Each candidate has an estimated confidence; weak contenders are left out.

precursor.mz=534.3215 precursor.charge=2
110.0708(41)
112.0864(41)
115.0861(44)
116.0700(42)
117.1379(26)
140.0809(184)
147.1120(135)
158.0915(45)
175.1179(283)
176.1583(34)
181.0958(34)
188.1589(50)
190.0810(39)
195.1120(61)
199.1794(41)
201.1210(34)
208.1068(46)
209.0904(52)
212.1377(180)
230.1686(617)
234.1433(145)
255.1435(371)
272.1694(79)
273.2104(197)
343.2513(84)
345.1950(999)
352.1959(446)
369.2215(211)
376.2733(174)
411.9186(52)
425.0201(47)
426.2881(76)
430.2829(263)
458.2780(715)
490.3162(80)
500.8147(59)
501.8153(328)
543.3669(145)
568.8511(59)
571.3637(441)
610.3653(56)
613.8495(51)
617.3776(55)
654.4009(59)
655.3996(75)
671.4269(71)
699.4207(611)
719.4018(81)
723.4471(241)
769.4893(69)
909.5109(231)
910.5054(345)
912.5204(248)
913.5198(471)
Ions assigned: 112.0864 = R-17 immonium | 158.0915 = y1-17 | 175.1179 = y1 | 195.1120 = int. PP | 230.1686 = cleaved tag | 255.1435 = y2-17 | 272.1694 = y2 | 345.1950 = b1 | 352.1959 = y3-17 | 369.2215 = y3 | 430.2829 = a2 | 458.2780 = b2 | 543.3669 = a3 | 571.3637 = b3 | 610.3653 = y5 | 671.4269 = a4 | 699.4207 = b4 | 723.4471 = y6
Match: [TMT6plex]-DLLQPPR
Assignment confidence: 99%
PTMs: a TMT 6/10/11-plex tag on the N-terminus | Molecular formula: C45[13C]4H83N12[15N]O13 | Monoisotopic mass: 1066.6338 Da | Error: -5.0 ppm | Explained intensity: 59% | Bonds covered: 6 of 6 | Measured neutral mass: 1066.628 Da

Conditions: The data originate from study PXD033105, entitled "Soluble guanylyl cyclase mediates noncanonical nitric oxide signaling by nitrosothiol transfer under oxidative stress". The study covers Mus musculus and Rattus norvegicus. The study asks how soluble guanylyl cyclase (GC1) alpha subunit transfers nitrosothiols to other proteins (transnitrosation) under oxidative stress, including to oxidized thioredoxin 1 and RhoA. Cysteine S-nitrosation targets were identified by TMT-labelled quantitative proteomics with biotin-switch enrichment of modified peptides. Digest: trypsin. The mass spectrometer used for acquisition was Q Exactive HF.